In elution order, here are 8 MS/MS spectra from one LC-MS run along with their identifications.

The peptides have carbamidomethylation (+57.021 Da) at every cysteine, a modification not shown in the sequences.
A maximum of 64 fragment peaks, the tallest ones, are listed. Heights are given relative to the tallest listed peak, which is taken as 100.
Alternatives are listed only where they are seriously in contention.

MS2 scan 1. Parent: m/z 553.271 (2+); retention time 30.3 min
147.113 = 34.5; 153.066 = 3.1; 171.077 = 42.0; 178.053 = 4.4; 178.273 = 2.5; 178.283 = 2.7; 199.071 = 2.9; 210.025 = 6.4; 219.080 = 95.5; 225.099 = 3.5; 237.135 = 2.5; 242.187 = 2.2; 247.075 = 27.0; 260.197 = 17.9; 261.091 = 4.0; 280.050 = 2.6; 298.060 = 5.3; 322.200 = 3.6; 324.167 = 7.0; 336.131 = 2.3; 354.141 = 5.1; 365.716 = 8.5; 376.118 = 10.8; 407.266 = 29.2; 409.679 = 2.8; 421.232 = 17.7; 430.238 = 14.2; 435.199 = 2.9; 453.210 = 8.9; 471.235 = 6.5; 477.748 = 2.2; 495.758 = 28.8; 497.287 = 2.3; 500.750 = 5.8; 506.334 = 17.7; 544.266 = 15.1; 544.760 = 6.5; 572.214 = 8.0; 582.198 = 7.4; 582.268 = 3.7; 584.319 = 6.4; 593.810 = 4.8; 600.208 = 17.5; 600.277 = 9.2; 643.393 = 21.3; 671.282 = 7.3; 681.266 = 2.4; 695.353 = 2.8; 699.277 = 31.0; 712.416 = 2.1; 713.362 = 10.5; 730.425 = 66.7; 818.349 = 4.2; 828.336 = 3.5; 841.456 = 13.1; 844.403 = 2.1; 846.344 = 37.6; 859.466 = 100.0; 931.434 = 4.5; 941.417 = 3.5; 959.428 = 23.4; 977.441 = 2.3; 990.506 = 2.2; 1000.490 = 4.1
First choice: DMESHVFLK [99%]
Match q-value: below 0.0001
Precursor neutral mass: 1104.527 Da
Peaks accounted for: 859.466 (y7); 219.080 (a2); 730.425 (y6); 846.344 (b7); 147.113 (y1); 699.277 (b6); 407.266 (y3); 495.758 (y8 2+); 247.075 (b2); 959.428 (b8); 643.393 (y5); 260.197 (y2); 421.232 (y7-H2O 2+); 506.334 (y4); 600.208 (b5); 544.266 (p-H2O 2+); 430.238 (y7 2+); 841.456 (y7-H2O); 376.118 (b3); 453.210 (internal-ESHV); 365.716 (y6 2+); 572.214 (a5); 582.198 (b5-H2O); 671.282 (a6); 324.167 (internal-SHV); 544.760 (p-NH3 2+); 471.235 (internal-SHVF); 354.141 (internal-ESH); 931.434 (a8); 818.349 (a7); 261.091 (internal-ME); 322.200 (y5 2+); 828.336 (b7-H2O); 225.099 (internal-SH); 941.417 (b8-H2O); 237.135 (internal-HV); 681.266 (b6-H2O); 497.287 (internal-HVFL); 336.131 (internal-ESH-H2O); 990.506 (y8); 242.187 (y2-H2O); 712.416 (y6-H2O)

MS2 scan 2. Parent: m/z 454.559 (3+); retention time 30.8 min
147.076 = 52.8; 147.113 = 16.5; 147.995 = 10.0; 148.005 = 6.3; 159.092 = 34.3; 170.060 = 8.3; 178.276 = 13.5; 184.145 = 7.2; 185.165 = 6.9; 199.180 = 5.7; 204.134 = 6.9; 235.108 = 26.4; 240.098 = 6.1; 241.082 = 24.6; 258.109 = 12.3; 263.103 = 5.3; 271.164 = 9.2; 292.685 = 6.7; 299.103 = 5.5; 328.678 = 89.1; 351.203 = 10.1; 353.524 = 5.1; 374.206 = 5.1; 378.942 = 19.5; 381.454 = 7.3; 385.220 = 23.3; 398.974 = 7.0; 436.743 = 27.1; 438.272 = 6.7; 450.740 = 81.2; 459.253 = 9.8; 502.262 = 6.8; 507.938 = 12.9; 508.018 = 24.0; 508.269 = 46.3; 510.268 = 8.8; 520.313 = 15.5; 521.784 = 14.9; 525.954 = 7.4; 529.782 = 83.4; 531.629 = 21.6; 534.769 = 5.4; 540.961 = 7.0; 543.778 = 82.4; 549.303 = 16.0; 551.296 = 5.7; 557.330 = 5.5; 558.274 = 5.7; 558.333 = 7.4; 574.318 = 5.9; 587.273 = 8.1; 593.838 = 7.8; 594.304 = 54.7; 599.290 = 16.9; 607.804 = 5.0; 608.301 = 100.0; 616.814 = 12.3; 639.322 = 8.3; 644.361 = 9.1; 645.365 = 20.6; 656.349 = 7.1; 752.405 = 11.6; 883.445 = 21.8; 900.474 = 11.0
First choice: LRRDDIMWEQ [99%]
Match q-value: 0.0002
Precursor neutral mass: 1360.655 Da
Peaks accounted for: 608.301 (b9 2+); 328.678 (b5 2+); 543.778 (b8 2+); 450.740 (b7 2+); 147.076 (y1); 159.092 (immonium W); 385.220 (b6 2+); 883.445 (b7-NH3); 258.109 (y2-H2O); 752.405 (b6-NH3); 900.474 (b7); 271.164 (b4 2+); 639.322 (b5-NH3); 656.349 (b5)

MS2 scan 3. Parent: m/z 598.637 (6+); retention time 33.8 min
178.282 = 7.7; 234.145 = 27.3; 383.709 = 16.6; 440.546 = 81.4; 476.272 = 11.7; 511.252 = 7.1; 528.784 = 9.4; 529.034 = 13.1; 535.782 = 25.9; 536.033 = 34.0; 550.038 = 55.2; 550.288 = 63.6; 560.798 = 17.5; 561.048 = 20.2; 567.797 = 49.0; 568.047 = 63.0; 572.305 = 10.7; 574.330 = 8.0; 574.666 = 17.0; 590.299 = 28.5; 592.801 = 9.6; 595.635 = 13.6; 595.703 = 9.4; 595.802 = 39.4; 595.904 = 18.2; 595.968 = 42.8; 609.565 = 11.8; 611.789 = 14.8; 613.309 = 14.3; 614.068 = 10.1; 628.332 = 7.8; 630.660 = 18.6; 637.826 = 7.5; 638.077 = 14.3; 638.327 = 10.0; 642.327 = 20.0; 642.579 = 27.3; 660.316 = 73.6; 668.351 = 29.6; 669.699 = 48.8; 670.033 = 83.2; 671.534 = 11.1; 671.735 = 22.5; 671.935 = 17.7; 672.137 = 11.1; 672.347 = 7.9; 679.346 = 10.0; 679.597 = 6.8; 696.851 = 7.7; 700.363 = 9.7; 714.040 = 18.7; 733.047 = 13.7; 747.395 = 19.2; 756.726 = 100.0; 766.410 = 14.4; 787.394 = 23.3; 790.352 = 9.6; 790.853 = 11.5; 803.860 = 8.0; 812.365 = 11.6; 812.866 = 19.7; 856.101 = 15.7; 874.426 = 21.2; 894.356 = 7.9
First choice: NNRVEFREPLVSYREIHGAPSNFSSSHLESK [90%]
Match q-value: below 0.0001
Precursor neutral mass: 3585.778 Da
Peaks accounted for: 756.726 (b19 3+); 440.546 (y12 3+); 660.316 (y12 2+); 595.968 (p-NH3 6+ isotope); 595.802 (p-NH3 6+); 668.351 (b16 3+); 234.145 (y2); 787.394 (y7); 874.426 (y8); 714.040 (b17 3+); 630.660 (b15 3+); 856.101 (b22 3+); 611.789 (y11 2+); 613.309 (b5); 733.047 (b18 3+); 595.635 (p-H2O 6+); 476.272 (y4); 700.363 (y6); 628.332 (b10 2+); 511.252 (y9 2+)

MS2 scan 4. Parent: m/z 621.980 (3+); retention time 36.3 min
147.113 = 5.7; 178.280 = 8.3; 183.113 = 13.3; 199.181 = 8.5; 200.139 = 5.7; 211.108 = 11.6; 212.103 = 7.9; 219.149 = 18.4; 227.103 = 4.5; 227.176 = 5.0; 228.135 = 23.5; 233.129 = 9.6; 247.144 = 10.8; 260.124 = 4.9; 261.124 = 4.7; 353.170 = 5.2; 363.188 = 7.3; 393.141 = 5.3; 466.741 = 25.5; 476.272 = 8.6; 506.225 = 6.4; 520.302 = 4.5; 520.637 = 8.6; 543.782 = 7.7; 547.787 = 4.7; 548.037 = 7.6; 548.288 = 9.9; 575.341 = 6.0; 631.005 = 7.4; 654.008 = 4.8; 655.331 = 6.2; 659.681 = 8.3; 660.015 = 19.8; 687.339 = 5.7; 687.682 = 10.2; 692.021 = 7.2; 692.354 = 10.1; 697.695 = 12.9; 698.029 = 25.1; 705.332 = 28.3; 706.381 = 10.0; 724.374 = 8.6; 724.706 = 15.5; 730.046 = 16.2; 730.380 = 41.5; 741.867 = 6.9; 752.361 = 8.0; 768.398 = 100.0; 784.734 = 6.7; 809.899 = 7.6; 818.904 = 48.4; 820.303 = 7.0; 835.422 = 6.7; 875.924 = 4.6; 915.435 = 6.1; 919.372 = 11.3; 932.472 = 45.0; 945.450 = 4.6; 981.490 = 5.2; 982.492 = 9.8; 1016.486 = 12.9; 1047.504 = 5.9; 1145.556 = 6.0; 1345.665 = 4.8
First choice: LNPGHGQLDPEMVLSEK [99%]
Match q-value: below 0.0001
Precursor neutral mass: 1862.918 Da
Peaks accounted for: 818.904 (y15 2+); 932.472 (p 2+); 228.135 (b2); 211.108 (b2-NH3); 706.381 (y6); 476.272 (y4); 809.899 (y15-H2O 2+); 363.188 (y3); 741.867 (y13 2+); 835.422 (y7); 915.435 (b9-NH3); 575.341 (y5); 1047.504 (y9); 200.139 (a2); 147.113 (y1); 1345.665 (y12); 875.924 (y16 2+)

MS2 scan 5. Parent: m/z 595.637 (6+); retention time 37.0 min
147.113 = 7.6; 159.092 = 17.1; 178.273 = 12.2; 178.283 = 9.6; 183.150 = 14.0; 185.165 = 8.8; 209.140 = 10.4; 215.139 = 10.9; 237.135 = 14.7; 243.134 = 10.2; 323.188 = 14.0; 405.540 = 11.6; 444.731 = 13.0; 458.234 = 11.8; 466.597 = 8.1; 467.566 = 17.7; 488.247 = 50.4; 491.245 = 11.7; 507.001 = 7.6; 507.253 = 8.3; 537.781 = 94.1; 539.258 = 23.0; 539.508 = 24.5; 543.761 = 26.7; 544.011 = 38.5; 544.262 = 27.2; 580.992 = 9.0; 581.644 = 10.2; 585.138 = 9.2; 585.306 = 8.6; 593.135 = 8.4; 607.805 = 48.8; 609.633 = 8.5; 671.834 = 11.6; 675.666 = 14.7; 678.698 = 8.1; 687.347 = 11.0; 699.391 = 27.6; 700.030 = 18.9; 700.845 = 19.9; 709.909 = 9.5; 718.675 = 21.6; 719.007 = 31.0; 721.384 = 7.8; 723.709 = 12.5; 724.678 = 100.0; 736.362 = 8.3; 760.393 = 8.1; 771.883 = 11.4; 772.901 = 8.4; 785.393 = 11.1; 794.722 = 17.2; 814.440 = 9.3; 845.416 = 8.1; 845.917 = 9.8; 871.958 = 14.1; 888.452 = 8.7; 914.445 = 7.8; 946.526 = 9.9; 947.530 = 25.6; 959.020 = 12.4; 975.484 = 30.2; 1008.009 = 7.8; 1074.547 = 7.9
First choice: HVLEGHDRGVNWAAFHPTM(+15.99)PLIVSGADDRQVK [99%]
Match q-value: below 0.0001
Precursor neutral mass: 3567.778 Da
Peaks accounted for: 724.678 (b19 3+); 537.781 (y10 2+); 488.247 (y9 2+); 607.805 (b11 2+); 975.484 (y9); 699.391 (y13 2+); 700.845 (b12 2+); 700.030 (y19 3+); 467.566 (b12 3+); 794.722 (b21 3+); 159.092 (immonium W); 237.135 (b2); 675.666 (b18 3+); 871.958 (y16 2+); 323.188 (y5 2+); 444.731 (y8 2+); 723.709 (y20 3+); 491.245 (b13 3+); 405.540 (b11 3+); 771.883 (b14 2+); 215.139 (internal-LE-CO); 209.140 (a2); 243.134 (internal-LE); 581.644 (y16 3+); 845.917 (b15 2+ isotope); 888.452 (y8); 609.633 (b16 3+); 736.362 (b13 2+); 760.393 (y6); 845.416 (b15 2+); 466.597 (y13 3+); 1074.547 (y10); 147.113 (y1)

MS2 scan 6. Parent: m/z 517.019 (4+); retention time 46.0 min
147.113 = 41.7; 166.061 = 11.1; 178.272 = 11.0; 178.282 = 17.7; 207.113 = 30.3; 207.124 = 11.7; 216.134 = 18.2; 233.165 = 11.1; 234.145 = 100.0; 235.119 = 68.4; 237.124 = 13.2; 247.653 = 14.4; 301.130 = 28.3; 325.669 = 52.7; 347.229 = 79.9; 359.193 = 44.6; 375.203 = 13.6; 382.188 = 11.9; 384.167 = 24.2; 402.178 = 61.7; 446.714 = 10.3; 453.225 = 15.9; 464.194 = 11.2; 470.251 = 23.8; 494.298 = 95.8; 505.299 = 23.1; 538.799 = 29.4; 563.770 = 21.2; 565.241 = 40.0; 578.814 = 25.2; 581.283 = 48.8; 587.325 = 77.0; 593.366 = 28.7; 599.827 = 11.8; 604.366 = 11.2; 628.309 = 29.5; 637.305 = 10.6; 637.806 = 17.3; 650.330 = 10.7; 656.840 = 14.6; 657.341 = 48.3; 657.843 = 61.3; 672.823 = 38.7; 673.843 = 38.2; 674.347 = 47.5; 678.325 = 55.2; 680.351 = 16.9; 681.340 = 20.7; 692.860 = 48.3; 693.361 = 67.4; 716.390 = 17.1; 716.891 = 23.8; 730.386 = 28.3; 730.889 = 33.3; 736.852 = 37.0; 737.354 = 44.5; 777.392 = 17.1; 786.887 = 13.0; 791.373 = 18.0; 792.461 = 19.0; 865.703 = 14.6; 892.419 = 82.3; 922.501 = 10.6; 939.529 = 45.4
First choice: TYHYLVDPHFAQVFLSK [85%] / TYHYLVDPHFAQVFISK [10%]
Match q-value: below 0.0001
Precursor neutral mass: 2064.047 Da
Peaks accounted for for the leading candidate: 234.145 (y2); 494.298 (y4); 892.419 (b7); 347.229 (y3); 587.325 (y10 2+); 235.119 (internal-PH); 402.178 (b3); 678.325 (b5); 581.283 (internal-PHFAQ); 939.529 (y8); 737.354 (b12 2+ isotope); 147.113 (y1); 565.241 (b4); 672.823 (b11 2+); 736.852 (b12 2+); 538.799 (y9 2+); 593.366 (y5); 301.130 (internal-YH); 578.814 (y10-NH3 2+); 384.167 (b3-H2O); 563.770 (b9 2+); 792.461 (y7); 216.134 (y2-H2O); 777.392 (b6); 680.351 (internal-PHFAQV); 453.225 (internal-PHFA); 247.653 (y4 2+); 375.203 (internal-QVF); 237.124 (a2); 382.188 (internal-PHF); 207.124 (internal-PH-CO); 464.194 (internal-YHY); 650.330 (a5); 637.305 (b10 2+); 922.501 (y8-NH3); 446.714 (b7 2+)

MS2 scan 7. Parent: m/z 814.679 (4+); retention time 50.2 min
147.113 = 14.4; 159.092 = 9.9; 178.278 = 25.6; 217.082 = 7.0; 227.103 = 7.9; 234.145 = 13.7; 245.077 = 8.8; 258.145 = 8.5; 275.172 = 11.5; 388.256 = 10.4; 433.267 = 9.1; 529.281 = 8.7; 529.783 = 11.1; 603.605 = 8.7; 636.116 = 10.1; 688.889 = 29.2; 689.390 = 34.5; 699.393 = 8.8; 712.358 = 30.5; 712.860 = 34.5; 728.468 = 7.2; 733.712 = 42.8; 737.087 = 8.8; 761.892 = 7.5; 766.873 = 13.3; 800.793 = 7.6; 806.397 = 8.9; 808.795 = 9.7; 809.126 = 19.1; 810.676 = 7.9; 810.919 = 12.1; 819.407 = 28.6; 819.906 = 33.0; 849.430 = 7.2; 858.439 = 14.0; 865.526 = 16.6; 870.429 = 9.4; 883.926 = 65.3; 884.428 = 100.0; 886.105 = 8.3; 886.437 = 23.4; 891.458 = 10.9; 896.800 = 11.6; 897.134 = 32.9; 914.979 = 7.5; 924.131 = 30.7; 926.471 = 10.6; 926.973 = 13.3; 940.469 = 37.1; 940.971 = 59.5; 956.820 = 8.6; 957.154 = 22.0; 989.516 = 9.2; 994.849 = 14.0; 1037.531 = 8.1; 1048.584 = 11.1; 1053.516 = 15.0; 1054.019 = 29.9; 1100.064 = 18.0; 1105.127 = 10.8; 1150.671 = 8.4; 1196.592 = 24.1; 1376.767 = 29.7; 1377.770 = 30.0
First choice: RGPGQERLYPPGDVDEIPEWVHQLVIQK [90%]
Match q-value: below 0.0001
Precursor neutral mass: 3254.687 Da
Peaks accounted for: 884.428 (b16 2+ isotope); 883.926 (b16 2+); 940.971 (b17 2+ isotope); 940.469 (b17 2+); 689.390 (y11 2+ isotope); 712.860 (b13 2+ isotope); 819.906 (b15 2+ isotope); 712.358 (b13 2+); 1377.770 (y11 isotope); 1054.019 (b19 2+ isotope); 1376.767 (y11); 688.889 (y11 2+); 819.407 (b15 2+); 886.437 (b23 3+ isotope); 957.154 (b25 3+ isotope); 865.526 (y7); 1053.516 (b19 2+); 147.113 (y1); 275.172 (y2); 529.783 (b9 2+ isotope); 388.256 (y3); 159.092 (immonium W); 433.267 (y7 2+); 529.281 (b9 2+); 956.820 (b25 3+); 258.145 (y2-NH3); 1150.671 (y9); 886.105 (b23 3+); 761.892 (b14 2+); 728.468 (y6)

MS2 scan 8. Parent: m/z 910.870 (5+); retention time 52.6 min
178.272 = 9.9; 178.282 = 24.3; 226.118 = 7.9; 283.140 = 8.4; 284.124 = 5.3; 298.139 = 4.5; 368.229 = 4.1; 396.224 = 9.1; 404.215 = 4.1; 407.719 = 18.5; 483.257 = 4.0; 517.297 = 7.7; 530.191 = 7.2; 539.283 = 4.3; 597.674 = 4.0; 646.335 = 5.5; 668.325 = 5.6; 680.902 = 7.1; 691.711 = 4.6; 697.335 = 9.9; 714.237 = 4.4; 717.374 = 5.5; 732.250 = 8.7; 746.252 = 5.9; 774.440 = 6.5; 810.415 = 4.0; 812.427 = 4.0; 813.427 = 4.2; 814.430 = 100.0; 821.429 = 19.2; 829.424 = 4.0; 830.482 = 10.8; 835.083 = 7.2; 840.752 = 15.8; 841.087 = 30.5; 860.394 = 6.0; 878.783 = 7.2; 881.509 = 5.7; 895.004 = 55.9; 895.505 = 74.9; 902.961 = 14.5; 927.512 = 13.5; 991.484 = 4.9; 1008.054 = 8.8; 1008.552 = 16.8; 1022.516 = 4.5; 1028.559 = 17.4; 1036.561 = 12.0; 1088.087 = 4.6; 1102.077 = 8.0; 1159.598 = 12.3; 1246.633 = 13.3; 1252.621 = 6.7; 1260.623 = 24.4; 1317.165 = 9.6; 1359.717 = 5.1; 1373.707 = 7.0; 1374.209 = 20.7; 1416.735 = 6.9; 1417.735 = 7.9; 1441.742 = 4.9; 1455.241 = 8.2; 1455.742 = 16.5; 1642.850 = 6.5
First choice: VLRFPNRLHQVWLEPEGMDSDLIYPQGLSMTLPAELQEK [99%]
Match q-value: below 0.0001
Precursor neutral mass: 4549.314 Da
Peaks accounted for: 814.430 (y7); 895.505 (b14 2+ isotope); 895.004 (b14 2+); 841.087 (b21 3+ isotope); 1260.623 (b21 2+); 1374.209 (b23 2+ isotope); 821.429 (y15 2+); 407.719 (y7 2+); 1028.559 (y9); 1008.552 (b16 2+ isotope); 1455.742 (b24 2+ isotope); 840.752 (b21 3+); 902.961 (y16 2+); 927.512 (y8); 1246.633 (y11); 1159.598 (y10); 1036.561 (b17 2+); 830.482 (b13 2+); 1317.165 (b22 2+); 396.224 (internal-PQGL); 1008.054 (b16 2+); 283.140 (internal-PQG); 1455.241 (b24 2+); 1102.077 (b18 2+); 1417.735 (y13 isotope); 226.118 (internal-PQ); 517.297 (y4); 530.191 (internal-PEGMD); 680.902 (b11 2+); 1373.707 (b23 2+); 1416.735 (y13); 668.325 (internal-PAELQE); 717.374 (y6); 646.335 (y5); 284.124 (internal-PEG); 1359.717 (y12); 298.139 (internal-PAE); 539.283 (internal-PAELQ); 404.215 (y3); 483.257 (internal-PQGLS); 812.427 (y15-H2O 2+)

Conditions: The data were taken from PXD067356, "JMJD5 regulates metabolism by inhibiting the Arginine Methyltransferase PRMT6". Species listed for the study: Homo sapiens and Mus musculus. Sample conditions: genotype: JMJD5 wild type. Proteolysis was carried out with trypsin. Fragmentation: HCD; instrument: Orbitrap Fusion Lumos.